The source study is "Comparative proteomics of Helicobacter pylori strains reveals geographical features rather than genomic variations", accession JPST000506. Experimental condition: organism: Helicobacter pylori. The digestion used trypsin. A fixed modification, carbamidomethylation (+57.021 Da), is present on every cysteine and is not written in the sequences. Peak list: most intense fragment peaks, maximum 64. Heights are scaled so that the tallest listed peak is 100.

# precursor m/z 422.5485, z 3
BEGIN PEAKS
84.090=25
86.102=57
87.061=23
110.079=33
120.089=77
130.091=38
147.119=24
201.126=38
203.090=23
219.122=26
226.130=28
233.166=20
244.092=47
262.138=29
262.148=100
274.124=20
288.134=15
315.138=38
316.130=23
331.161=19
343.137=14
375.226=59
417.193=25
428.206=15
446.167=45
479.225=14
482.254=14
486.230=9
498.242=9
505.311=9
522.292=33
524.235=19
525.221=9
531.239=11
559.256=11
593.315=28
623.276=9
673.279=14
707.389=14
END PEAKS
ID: MAQDLNAFLDK - confident
Chemical formula: C55H88N14O18S
Error: +9.1 ppm
Intensity explained: 30%
Protein match: Iron-sulfur cluster carrier protein (F7218_00515, A0A7K1NY86)
Protein positions: 359-369
Protein's organism: Helicobacter pylori
Neutral mass: 1264.624 Da
Residues whose order the peaks leave open: M1-A2, Q3-D4
Explained peaks:
BEGIN PEAKS
84.090=25 [?]
86.102=57 [?]
87.061=23 [?]
110.079=33 [?]
120.089=77 [?]
130.091=38 [y1-NH3]
147.119=24 [y1]
201.126=38 [?]
203.090=23 [b2]
219.122=26 [?]
226.130=28 [?]
233.166=20 [?]
244.092=47 [?]
262.138=29 [y2]
262.148=100 [?]
274.124=20 [?]
288.134=15 [?]
315.138=38 [?]
316.130=23 [?]
331.161=19 [?]
343.137=14 [?]
375.226=59 [y3]
417.193=25 [?]
428.206=15 [?]
446.167=45 [b4]
479.225=14 [?]
482.254=14 [?]
486.230=9 [?]
498.242=9 [?]
505.311=9 [?]
522.292=33 [y4]
524.235=19 [?]
525.221=9 [?]
531.239=11 [?]
559.256=11 [b5]
593.315=28 [y5]
623.276=9 [?]
673.279=14 [b6]
707.389=14 [y6]
END PEAKS